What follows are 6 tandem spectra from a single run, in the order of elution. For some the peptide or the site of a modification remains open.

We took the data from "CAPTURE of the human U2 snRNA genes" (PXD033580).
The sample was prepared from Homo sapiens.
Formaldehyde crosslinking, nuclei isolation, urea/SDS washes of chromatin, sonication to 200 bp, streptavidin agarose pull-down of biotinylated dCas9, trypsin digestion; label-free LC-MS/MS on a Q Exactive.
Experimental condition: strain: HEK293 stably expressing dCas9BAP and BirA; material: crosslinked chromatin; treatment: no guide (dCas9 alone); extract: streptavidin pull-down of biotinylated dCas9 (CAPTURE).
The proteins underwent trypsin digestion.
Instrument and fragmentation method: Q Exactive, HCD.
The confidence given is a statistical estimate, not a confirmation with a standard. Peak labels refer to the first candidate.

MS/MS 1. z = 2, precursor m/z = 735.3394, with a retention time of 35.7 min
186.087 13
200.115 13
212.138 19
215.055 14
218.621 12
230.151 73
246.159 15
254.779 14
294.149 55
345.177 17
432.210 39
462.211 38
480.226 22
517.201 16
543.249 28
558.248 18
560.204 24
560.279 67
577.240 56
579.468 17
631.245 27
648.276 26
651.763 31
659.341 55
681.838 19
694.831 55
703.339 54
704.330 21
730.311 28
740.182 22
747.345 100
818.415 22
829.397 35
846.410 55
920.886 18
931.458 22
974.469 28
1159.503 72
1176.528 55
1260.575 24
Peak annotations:
294.149,y2
200.115,b1
462.211,b3
577.240,b4
648.276,b5
747.345,b6
846.410,b7
974.469,b8
1176.528,b10
230.151,y2-CH4SO
345.177,y3-CH4SO
432.210,y4-CH4SO
659.341,y6-CH4SO
631.245,b5-NH3
730.311,b6-NH3
1159.503,b10-NH3
818.415,a7
703.339,parent-CH4SO++
Best hit: (+43.01)-RFDDAVVQSDM(+15.99)K, medium
Neutral mass: 1468.664 Da

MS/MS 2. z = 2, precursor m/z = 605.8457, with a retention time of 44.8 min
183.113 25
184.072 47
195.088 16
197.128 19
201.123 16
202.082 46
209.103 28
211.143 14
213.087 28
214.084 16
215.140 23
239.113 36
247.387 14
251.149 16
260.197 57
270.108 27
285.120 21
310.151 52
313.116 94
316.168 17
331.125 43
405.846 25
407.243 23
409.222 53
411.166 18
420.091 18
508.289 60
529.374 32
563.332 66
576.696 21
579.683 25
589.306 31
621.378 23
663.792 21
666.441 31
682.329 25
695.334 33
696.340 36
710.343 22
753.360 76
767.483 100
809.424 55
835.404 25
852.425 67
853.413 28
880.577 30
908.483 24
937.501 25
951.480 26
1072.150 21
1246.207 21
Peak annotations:
260.197,y2
529.374,y5
666.441,y6
767.483,y7
880.577,y8
202.082,b2
331.125,b3
682.329,b6
753.360,b7
852.425,b8
951.480,b9
184.072,b2-H2O
313.116,b3-H2O
310.151,int THA
407.243,int HAVV
409.222,int THAV
Best hit: (+43.01)-GTEITHAVVIK, medium
Neutral mass: 1209.677 Da

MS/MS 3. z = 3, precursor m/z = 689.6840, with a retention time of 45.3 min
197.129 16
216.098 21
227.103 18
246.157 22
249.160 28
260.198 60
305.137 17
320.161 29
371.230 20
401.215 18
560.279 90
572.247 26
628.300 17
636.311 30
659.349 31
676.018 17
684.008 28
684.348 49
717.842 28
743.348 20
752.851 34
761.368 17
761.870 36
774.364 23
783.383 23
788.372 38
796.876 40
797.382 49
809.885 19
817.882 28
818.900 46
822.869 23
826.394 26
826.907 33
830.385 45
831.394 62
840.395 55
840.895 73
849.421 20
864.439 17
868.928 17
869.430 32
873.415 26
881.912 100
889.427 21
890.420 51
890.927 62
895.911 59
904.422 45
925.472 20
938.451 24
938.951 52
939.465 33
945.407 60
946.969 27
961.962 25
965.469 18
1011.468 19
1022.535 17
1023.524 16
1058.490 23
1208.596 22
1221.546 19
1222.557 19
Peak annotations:
260.198,y2
925.472,y8
1022.535,y9
572.247,b4
889.427,b7
636.311,b10++
717.842,b11++
761.368,b12++
796.876,b13++
840.395,b14++
904.422,b15++
371.230,y3-NH3
868.928,y15-NH3++
946.969,y16-NH3++
752.851,b12-NH3++
788.372,b13-NH3++
831.394,b14-H2O++
895.911,b15-NH3++
684.008,parent-NH3+++
684.348,parent-NH3+++ M+1
797.382,b13++ M+1
840.895,b14++ M+1
869.430,y15-NH3++ M+1
Best hit: (+43.01)-NREELGFRPEYSASQLK, low
Neutral mass: 2066.030 Da

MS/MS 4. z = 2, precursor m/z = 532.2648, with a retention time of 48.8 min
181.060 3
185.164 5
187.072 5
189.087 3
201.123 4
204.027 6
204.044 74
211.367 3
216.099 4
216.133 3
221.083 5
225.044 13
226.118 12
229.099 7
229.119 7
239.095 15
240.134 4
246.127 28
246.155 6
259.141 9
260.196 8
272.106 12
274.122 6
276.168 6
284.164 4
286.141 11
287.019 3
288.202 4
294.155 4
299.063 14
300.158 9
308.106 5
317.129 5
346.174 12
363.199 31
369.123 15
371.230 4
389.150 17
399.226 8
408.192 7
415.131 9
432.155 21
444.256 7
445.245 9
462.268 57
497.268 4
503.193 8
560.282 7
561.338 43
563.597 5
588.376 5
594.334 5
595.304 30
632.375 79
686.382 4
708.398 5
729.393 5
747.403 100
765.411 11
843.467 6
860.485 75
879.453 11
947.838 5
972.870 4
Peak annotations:
276.168,y2
363.199,y3
462.268,y4
561.338,y5
632.375,y6
747.403,y7
860.485,y8
204.044,b1
317.129,b2
432.155,b3
503.193,b4
259.141,y2-NH3
346.174,y3-NH3
444.256,y4-H2O
445.245,y4-NH3
729.393,y7-H2O
843.467,y8-NH3
187.072,int DA
189.087,int ST
201.123,int LD-CO
229.119,int LD
286.141,int DAV
300.158,int LDA
399.226,int LDAV
Best hit: (+43.01)-C(+57.02)LDAVVSTR, fairly high
Calculated monoisotopic mass: 1062.5128 Da
Precursor mass error: +2.1 ppm
Protein match: Cullin-associated NEDD8-dissociated protein 1 (CAND1, Q86VP6)
Position in protein: 356-364
Neutral mass: 1062.515 Da

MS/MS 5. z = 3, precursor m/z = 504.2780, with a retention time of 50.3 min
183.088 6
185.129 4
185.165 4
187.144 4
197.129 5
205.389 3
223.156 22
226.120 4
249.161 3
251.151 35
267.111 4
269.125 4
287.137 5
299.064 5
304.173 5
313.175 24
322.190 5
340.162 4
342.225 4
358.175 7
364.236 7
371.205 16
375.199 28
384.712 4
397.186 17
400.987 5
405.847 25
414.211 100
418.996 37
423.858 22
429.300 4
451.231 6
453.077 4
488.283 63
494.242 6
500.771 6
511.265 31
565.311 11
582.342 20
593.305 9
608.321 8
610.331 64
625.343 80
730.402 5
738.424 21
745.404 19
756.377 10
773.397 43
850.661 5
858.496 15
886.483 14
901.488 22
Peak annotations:
375.199,y3
488.283,y4
625.343,y5
313.175,y5++
738.424,y6
901.488,y7
414.211,b3
511.265,b4
610.331,b5
773.397,b6
886.483,b7
287.137,y2-NH3
358.175,y3-NH3
608.321,y5-NH3
304.173,y5-H2O++
397.186,b3-NH3
593.305,b5-NH3
745.404,a6
185.129,int LA
197.129,int PV
223.156,int IH-CO
251.151,int IH
322.190,int HLA
364.236,int IHL
451.231,int HLAE
Best hit: (+43.01)-RVDPVYIHLAER, medium
Neutral mass: 1509.812 Da

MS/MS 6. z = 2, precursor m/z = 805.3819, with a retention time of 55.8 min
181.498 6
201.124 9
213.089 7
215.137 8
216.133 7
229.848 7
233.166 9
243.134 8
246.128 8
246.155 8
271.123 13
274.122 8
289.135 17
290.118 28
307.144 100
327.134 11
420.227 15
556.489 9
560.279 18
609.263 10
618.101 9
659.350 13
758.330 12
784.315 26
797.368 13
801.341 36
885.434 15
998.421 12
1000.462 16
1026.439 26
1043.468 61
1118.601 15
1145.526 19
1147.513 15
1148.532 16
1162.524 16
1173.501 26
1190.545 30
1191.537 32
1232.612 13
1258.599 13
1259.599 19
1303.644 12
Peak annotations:
307.144,y2
420.227,y3
801.341,b6
1043.468,b8
1190.545,b9
289.135,y2-H2O
290.118,y2-NH3
784.315,b6-NH3
1026.439,b8-NH3
1173.501,b9-NH3
243.134,int IE
246.128,int IC(+57.02)-CO
274.122,int IC(+57.02)
Best hit: (+43.01)-DIEREDIEFIC(+57.02)K, low
Neutral mass: 1608.749 Da